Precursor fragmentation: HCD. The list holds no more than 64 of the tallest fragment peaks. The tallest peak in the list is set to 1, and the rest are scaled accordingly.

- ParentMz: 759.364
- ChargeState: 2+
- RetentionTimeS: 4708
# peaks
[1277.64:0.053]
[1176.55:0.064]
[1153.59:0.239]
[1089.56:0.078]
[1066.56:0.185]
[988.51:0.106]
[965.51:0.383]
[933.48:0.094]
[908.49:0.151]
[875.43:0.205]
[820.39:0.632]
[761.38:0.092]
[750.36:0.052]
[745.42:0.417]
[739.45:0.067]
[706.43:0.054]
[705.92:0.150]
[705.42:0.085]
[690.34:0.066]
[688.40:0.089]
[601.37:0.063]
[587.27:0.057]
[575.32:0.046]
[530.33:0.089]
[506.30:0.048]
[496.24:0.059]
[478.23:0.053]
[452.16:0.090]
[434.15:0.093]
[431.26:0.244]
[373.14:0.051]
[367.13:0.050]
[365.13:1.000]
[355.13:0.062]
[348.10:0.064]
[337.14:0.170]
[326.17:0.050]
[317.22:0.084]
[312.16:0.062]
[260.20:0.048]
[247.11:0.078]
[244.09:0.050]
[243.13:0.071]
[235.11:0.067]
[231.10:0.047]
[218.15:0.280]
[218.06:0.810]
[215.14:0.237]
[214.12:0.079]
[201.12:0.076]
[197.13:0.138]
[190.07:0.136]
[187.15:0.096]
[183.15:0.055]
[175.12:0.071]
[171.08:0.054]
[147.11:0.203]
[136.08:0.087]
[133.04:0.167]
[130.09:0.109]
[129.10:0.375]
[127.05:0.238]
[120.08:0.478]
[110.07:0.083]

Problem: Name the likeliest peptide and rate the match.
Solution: C(cam)GFSTGYGSAVNVAK (0.99)

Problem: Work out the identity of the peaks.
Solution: 120.08 = immonium F, 129.10 = y1-18, 130.09 = y1-17, 133.04 = a1, 136.08 = immonium Y, 147.11 = y1, 190.07 = a2, 201.12 = y2-17, 214.12 = int. VN, 218.06 = b2, 218.15 = y2, 235.11 = int. FS, 317.22 = y3, 337.14 = a3, 365.13 = b3, 431.26 = y4, 434.15 = b4-18, 452.16 = b4, 530.33 = y5, 601.37 = y6, 688.40 = y7, 745.42 = y8, 750.36 = prec-18^2+, 908.49 = y9, 965.51 = y10, 1066.56 = y11, 1153.59 = y12

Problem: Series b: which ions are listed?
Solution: b2, b3 and b4.

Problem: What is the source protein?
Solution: Alcohol dehydrogenase 1A (ADH1A, P07327), residues 175 to 189; it is shared, with other genes numbering 1.

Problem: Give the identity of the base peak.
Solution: m/z 365.13 = b3; the first 3 residues (CGF), charge 1+.

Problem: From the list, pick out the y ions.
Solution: y1, y2, y3, y4, y5, y6, y7, y8, y9, y10, y11 and y12.